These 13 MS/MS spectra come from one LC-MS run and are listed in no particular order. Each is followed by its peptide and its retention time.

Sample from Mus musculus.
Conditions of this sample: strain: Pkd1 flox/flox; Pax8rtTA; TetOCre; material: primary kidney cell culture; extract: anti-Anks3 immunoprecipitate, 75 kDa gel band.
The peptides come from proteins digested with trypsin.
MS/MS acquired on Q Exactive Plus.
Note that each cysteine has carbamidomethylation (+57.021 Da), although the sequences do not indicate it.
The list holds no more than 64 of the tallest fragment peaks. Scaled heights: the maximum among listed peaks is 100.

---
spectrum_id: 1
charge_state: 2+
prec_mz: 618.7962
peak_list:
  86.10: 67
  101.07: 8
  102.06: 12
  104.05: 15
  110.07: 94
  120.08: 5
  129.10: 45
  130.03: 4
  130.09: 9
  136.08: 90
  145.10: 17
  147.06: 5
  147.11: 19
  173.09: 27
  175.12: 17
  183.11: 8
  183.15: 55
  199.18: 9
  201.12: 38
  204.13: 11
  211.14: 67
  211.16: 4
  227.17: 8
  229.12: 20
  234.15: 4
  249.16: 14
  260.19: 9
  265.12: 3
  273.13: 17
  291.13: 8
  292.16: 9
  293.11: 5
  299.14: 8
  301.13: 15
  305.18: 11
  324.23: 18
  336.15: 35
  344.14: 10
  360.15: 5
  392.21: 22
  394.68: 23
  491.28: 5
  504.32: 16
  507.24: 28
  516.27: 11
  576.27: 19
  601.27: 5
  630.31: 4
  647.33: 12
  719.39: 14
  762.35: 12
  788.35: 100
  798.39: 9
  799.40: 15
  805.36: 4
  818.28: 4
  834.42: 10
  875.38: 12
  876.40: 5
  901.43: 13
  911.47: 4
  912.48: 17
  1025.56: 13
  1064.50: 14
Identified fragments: y1 175.12, y5 576.27, y7 788.35, y7(2+) 394.68, y8 901.43, y9 1064.50, b2 173.09, b3 336.15, b8 876.40, a2 145.10, Imm-L/I 86.10, Imm-E 102.06, Imm-Y 136.08
Ranked matches:
1) TAYLPDNTEGR, 99%
Recorded at 50.2 min

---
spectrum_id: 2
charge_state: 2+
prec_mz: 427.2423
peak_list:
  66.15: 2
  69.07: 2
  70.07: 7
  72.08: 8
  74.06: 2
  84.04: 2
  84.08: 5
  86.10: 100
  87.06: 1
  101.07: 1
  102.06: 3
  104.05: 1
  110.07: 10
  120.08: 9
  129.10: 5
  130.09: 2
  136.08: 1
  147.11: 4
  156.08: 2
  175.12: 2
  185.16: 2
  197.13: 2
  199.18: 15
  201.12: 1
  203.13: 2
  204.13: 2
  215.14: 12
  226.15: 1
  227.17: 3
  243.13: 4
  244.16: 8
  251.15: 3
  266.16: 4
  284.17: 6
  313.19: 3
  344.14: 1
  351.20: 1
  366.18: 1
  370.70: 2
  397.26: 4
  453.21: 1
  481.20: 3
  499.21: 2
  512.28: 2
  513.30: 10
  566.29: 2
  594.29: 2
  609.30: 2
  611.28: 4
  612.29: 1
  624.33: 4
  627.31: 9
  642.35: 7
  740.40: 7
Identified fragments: y1 147.11, y2 284.17, y3 397.26, y4 512.28, y5 627.31, y6 740.40, y6(2+) 370.70, b2 227.17, y1-18 129.10, y1-17 130.09, y2-18 266.16, y5-18 609.30, a2 199.18, int(LH) 251.15, int(LDD) 344.14, int(DLH) 366.18, int(DDLH) 481.20, Imm-K-17 84.08, Imm-L/I 86.10, Imm-H 110.07
Ranked matches:
1) ILDDLHK, 99%
Recorded at 44.6 min

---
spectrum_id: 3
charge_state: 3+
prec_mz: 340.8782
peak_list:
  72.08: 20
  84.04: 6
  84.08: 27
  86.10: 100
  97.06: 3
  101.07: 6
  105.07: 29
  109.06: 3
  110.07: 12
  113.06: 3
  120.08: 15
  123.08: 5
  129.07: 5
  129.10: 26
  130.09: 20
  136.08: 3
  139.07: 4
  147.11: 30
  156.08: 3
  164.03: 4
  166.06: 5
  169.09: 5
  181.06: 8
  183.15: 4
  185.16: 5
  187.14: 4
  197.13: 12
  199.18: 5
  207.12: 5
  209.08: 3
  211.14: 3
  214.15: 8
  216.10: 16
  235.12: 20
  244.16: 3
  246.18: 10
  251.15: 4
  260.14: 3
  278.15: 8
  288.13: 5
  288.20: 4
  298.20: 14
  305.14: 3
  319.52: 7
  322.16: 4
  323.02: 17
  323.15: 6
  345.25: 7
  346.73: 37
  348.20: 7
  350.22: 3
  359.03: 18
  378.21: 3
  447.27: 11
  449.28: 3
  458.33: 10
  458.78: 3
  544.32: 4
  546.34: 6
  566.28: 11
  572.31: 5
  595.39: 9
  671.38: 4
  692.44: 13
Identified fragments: y1 147.11, y2 246.18, y3 345.25, y4 458.33, y5 595.39, y5(2+) 298.20, y6 692.44, y6(2+) 346.73, b2 216.10, y1-18 129.10, y1-17 130.09, y8-17(2+) 458.78, int(IP-28) 183.15, int(PH-28) 207.12, int(IP) 211.14, int(PH) 235.12, int(HI) 251.15, int(IPH) 348.20, int(HIV) 350.22, int(PHIV) 447.27, int(HIVV) 449.28, int(PHIVV) 546.34, Imm-V 72.08, Imm-Q-17 84.04, Imm-K-17 84.08, Imm-L/I 86.10, Imm-Q 101.07, Imm-H 110.07
Ranked matches:
1) SQIPHIVVK, 99%
Recorded at 60.4 min

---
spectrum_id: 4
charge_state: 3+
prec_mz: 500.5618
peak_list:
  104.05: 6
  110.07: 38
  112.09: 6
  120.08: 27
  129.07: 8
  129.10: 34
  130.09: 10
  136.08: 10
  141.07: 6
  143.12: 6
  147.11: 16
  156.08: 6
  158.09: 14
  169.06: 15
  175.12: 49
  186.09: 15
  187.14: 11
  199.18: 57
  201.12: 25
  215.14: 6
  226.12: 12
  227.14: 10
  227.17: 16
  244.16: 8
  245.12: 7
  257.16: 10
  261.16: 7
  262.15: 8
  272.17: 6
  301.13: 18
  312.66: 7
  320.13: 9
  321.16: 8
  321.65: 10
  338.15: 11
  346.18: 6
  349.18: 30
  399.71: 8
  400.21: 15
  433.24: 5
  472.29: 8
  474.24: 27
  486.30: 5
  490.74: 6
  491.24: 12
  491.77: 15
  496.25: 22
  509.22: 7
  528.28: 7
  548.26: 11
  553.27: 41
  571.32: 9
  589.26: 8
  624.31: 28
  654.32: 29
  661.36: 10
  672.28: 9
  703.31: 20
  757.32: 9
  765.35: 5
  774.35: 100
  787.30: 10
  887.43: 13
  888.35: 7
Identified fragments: y1 175.12, y2 262.15, y3 349.18, y4 496.25, y5 553.27, y6 654.32, b2 186.09, y2-17 245.12, y7-17 765.35, b2-17 169.06, a2 158.09, Imm-M 104.05, Imm-H 110.07, Imm-R-17 112.09, Imm-F 120.08, Imm-Y 136.08
Ranked matches:
1) GQYHTMQTGFSSR, 99%
Recorded at 46.0 min

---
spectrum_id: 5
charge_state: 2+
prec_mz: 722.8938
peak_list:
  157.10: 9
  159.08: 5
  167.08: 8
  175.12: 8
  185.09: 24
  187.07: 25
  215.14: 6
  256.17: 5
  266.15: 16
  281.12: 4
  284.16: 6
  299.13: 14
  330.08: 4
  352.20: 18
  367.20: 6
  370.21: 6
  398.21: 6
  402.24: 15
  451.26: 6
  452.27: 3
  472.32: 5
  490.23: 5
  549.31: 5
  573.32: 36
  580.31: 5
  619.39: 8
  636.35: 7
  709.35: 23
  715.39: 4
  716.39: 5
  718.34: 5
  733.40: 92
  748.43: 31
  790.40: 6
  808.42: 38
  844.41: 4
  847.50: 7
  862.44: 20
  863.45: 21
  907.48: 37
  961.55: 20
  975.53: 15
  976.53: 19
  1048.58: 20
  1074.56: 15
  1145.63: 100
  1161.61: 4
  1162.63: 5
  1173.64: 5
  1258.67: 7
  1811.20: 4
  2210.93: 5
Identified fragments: y1 175.12, y4 472.32, y5 619.39, y6 748.43, y7 847.50, y8 961.55, y9 1048.58, y10 1145.63, y10(2+) 573.32, b2 187.07, a2 159.08, int(PSN) 299.13, int(PSNV) 398.21
Ranked matches:
1) DALPSNVEFLLAR, 99%
Recorded at 137.8 min

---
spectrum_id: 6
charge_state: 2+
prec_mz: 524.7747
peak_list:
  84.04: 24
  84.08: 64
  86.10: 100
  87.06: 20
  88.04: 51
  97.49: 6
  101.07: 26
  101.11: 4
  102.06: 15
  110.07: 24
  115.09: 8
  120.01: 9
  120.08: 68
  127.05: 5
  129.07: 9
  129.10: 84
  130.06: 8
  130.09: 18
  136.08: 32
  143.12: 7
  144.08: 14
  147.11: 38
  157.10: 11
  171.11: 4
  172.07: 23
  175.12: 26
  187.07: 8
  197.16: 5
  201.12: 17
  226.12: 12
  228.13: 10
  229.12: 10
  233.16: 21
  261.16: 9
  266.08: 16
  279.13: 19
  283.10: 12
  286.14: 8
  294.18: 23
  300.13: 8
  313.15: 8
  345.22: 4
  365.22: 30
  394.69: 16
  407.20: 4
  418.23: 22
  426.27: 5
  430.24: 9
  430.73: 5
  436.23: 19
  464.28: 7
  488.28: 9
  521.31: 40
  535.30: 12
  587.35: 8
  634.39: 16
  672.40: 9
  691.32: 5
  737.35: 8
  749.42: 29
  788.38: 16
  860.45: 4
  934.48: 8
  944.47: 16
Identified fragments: y1 147.11, y2 294.18, y3 365.22, y4 464.28, y5 521.31, y5(2+) 261.16, y6 634.39, y7 749.42, y9 934.48, b2 172.07, b3 300.13, y1-18 129.10, y1-17 130.09, y8-17 860.45, y8-18(2+) 430.24, y8-17(2+) 430.73, b3-17 283.10, b8-18 737.35, a1 87.06, a2 144.08, int(LG-28) 143.12, int(GV) 157.10, int(LG) 171.11, int(DL-28) 201.12, int(GVA) 228.13, int(DL) 229.12, int(DLG) 286.14, Imm-Q-17 84.04, Imm-K-17 84.08, Imm-L/I 86.10, Imm-D 88.04, Imm-Q 101.07, Imm-K 101.11, Imm-F 120.08
Ranked matches:
1) NGQDLGVAFK, 99%
Recorded at 67.0 min

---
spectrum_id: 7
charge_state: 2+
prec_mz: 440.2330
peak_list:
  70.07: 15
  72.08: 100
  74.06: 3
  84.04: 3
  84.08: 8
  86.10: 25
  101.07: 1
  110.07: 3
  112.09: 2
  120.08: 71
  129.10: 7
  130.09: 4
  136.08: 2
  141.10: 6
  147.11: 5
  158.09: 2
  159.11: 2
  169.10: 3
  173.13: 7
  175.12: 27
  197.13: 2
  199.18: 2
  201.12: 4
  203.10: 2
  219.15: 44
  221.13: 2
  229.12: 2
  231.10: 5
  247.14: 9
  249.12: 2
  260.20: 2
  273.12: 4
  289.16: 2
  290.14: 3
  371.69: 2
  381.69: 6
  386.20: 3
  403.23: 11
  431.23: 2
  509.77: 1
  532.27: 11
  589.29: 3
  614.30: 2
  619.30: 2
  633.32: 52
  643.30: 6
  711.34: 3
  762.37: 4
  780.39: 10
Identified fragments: y1 175.12, y2 290.14, y3 403.23, y4 532.27, y5 633.32, y6 780.39, b2 247.14, y1-17 158.09, y2-17 273.12, y3-17 386.20, y6-18 762.37, y6-18(2+) 381.69, a2 219.15, prec-18(2+) 431.23, int(ID-28) 201.12, int(TE-28) 203.10, int(FT-28) 221.13, int(ID) 229.12, int(TE) 231.10, int(FT) 249.12, Imm-V 72.08, Imm-T 74.06, Imm-E-18 84.04, Imm-L/I 86.10, Imm-R-17 112.09, Imm-F 120.08
Ranked matches:
1) VFTEIDR, 99%
Recorded at 51.8 min

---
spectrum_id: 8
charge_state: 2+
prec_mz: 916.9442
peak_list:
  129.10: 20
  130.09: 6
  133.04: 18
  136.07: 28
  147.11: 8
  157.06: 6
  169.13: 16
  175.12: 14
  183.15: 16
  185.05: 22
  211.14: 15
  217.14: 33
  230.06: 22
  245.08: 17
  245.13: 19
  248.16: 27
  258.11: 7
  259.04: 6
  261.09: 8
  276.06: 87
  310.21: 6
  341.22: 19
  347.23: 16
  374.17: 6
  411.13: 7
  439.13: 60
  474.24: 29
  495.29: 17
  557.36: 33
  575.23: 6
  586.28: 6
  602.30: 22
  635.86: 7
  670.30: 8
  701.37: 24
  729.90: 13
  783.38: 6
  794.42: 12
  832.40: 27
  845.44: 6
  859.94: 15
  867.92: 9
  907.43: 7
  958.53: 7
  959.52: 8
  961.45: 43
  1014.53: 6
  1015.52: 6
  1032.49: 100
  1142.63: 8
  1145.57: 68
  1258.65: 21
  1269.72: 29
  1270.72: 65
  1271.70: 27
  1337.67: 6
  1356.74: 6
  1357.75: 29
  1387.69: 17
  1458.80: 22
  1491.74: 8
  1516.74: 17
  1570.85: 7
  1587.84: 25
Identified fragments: y1 175.12, y4 474.24, y5 602.30, y6 701.37, y7 832.40, y8 961.45, y9 1032.49, y10 1145.57, y11 1258.65, y12 1387.69, y13 1516.74, b5 575.23, b6-18 670.30, b7-18 783.38
Ranked matches:
1) TSQEELLAEMVQGQNR, 99%
Recorded at 114.1 min

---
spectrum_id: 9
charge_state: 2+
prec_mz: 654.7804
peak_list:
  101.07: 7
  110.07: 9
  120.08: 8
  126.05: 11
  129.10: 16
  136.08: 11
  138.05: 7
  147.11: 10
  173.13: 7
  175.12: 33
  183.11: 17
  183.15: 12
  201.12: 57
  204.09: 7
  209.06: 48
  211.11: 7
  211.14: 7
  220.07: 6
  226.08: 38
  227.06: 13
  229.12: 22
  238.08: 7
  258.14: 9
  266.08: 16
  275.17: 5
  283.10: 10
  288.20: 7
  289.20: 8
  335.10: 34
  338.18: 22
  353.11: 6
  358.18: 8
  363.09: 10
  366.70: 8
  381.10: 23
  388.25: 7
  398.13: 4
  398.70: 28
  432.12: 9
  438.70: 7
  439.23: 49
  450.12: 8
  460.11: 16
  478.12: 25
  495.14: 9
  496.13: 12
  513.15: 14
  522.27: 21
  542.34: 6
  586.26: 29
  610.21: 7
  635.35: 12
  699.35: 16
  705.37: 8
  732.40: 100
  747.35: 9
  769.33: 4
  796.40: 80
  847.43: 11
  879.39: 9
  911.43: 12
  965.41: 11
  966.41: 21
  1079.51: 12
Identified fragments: y1 175.12, y2 338.18, y3 439.23, y4 586.26, y5 699.35, y6 796.40, y6(2+) 398.70, y7 911.43, b2 226.08, b3 283.10, b4 398.13, b5 513.15, b6 610.21, y4-64 522.27, y5-64 635.35, y6-64 732.40, y6-64(2+) 366.70, y7-64 847.43, b2-17 209.06, b3-17 266.08, b4-17 381.10, b5-18 495.14, b5-17 496.13, int(PL-28) 183.15, int(PL) 211.14, int(PLM[+15.9949]) 358.18, Imm-Q 101.07, Imm-Y 136.08
Ranked matches:
1) [-17.0265]-QNGDDPLM[+15.9949]TYR, 99%
Recorded at 73.3 min

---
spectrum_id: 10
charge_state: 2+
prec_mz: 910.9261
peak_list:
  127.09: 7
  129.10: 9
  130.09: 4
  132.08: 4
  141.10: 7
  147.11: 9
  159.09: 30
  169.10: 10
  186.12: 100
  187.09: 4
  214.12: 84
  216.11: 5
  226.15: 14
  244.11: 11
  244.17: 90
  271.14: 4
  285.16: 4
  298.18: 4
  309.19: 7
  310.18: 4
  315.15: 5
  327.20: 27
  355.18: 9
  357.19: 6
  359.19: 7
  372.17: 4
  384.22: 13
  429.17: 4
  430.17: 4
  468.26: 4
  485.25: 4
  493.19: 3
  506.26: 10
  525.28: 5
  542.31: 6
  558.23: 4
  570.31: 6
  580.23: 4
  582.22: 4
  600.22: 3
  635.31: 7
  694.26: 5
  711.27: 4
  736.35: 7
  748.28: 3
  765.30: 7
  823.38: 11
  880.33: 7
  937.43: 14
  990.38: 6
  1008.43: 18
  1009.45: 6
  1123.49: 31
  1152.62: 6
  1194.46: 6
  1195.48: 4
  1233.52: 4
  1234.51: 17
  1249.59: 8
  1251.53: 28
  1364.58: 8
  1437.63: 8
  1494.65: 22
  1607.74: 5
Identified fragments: y1 147.11, y2 244.17, y3 359.19, y4 506.26, y5 635.31, y6 736.35, y7 823.38, y8 937.43, y10 1123.49, y12 1437.63, y13 1494.65, y14 1607.74, b2 214.12, b3 327.20, b4 384.22, b5 570.31, y1-18 129.10, y1-17 130.09, y2-18 226.15, y11-17 1234.51, b3-18 309.19, b3-17 310.18, a2 186.12, a5 542.31, int(WQ) 315.15, int(LGW) 357.19, int(GWQ) 372.17, int(QDAN) 429.17, int(WQD) 430.17, int(LGWQ) 485.25, int(TEFD) 493.19, Imm-W 159.09
Ranked matches:
1) NVLGWQDANSTEFDPK, 99%
Recorded at 105.9 min

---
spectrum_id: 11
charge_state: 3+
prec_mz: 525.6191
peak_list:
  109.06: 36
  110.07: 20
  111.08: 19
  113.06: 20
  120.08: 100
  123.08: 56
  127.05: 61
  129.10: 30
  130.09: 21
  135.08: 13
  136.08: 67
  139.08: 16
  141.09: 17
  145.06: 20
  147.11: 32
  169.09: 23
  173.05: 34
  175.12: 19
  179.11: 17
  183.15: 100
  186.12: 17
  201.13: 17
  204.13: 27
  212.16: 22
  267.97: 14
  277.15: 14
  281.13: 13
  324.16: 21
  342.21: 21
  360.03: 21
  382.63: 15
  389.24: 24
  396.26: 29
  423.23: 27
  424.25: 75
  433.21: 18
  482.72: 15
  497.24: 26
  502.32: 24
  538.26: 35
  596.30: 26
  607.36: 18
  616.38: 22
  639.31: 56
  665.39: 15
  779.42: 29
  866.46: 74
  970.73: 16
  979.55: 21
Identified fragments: y1 147.11, y3 389.24, y4 502.32, y5 665.39, y6 779.42, y7 866.46, y8 979.55, b2 173.05, b6 497.24, b7 596.30, y1-18 129.10, y1-17 130.09, a2 145.06, int(PLGGV) 424.25, Imm-Y 136.08
Ranked matches:
1) GDPLGGVISNYLLEK, 99%
Recorded at 144.7 min

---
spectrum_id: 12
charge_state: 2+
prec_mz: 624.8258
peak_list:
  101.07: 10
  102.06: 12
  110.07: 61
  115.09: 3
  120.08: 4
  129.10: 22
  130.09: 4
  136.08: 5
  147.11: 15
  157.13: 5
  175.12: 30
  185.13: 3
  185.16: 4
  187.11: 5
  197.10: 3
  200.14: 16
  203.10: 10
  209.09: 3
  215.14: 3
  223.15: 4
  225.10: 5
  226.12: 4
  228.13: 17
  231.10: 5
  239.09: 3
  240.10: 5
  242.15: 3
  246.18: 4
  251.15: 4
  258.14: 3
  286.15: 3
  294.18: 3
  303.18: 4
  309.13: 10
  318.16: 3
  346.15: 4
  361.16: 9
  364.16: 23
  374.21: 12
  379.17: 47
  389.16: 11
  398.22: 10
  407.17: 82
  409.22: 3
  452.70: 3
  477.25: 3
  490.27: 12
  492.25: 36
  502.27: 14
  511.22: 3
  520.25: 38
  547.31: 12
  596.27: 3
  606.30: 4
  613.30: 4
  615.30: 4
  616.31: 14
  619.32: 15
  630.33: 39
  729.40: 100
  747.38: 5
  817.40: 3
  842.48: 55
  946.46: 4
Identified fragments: y1 175.12, y2 303.18, y3 374.21, y4 502.27, y5 630.33, y6 729.40, y7 842.48, y8(2+) 490.27, b4 407.17, b5 520.25, b6 619.32, b7 747.38, y2-17 286.15, y5-17 613.30, b4-18 389.16, a4 379.17, a5 492.25, prec-17(2+) 616.31, int(SH-28) 197.10, int(VQ-28) 200.14, int(HI-28) 223.15, int(SH) 225.10, int(VQ) 228.13, int(HI) 251.15, int(ASHI) 409.22, Imm-Q 101.07, Imm-H 110.07
Ranked matches:
1) [-17.0265]-QASHIVQQAQR, 99%
Recorded at 44.4 min

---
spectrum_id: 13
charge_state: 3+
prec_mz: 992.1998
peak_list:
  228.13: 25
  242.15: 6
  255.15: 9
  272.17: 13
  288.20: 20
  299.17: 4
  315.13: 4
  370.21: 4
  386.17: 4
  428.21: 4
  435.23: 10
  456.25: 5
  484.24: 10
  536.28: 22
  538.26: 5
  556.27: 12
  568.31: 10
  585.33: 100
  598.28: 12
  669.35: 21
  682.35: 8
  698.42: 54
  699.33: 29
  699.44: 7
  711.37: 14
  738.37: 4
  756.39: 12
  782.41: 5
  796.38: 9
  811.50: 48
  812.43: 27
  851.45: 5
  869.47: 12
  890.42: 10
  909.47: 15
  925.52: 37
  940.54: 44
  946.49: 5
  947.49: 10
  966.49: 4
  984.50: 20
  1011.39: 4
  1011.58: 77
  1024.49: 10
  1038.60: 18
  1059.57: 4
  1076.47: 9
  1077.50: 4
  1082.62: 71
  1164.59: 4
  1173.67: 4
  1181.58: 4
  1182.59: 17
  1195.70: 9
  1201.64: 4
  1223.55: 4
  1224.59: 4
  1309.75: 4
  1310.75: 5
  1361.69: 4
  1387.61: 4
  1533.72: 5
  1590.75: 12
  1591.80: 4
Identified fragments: y2 288.20, y5 585.33, y6 698.42, y7 811.50, y8 940.54, y9 1011.58, y10 1082.62, y11 1195.70, y12 1309.75, b3 242.15, b4 370.21, b6 556.27, b7 669.35, b8 756.39, b9 869.47, b10 984.50, b12 1182.59, y5-17 568.31, y23-17(2+) 1201.64, b6-18 538.26, b8-18 738.37, b10-18 966.49, b12-18 1164.59, int(NL) 228.13, int(NLA) 299.17, int(QAD) 315.13, int(AQAD) 386.17, int(QADL) 428.21, int(PSGLE) 484.24, int(PSGLEN) 598.28, y12 isotope 1310.75
Ranked matches:
1) GLAQADLSLDPTPSGLENLAAEILPAELR, 99%
Recorded at 166.1 min